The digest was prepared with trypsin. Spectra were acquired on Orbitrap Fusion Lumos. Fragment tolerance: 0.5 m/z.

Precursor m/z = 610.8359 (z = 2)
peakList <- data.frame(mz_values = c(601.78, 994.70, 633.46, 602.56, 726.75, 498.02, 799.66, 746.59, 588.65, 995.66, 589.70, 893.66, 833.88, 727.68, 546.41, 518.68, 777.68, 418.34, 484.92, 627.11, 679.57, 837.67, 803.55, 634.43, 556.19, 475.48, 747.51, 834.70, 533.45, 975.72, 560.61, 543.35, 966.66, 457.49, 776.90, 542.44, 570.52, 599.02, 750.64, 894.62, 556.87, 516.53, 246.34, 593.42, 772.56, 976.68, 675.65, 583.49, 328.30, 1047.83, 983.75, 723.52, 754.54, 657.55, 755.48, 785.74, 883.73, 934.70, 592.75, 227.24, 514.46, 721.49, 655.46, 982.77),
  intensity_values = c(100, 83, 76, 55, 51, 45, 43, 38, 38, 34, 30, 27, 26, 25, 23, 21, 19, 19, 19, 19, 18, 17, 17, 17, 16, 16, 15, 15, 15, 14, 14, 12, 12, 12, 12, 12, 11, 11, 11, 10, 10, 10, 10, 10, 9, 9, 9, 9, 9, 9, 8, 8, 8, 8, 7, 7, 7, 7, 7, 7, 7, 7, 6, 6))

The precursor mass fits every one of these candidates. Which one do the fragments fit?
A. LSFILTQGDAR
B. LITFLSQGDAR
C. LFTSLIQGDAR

Answer B: LITFLSQGDAR. Compare the matched b and y ions: 6 for A, 15 for B and 7 for C.

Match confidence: 99%
Interpreted peaks: [(601.78, "parent-18(2+)"), (994.70, "y9"), (633.46, "y6"), (498.02, "y9(2+)"), (746.59, "y7"), (588.65, "b5"), (995.66, "y9 M+1"), (893.66, "y8"), (546.41, "y5"), (418.34, "y4"), (803.55, "b7"), (634.43, "y6 M+1"), (475.48, "b4"), (747.51, "y7 M+1"), (975.72, "b9"), (457.49, "b4-18"), (570.52, "b5-18"), (894.62, "y8 M+1"), (246.34, "y2"), (675.65, "b6"), (328.30, "b3"), (657.55, "b6-18"), (785.74, "b7-18"), (227.24, "b2")]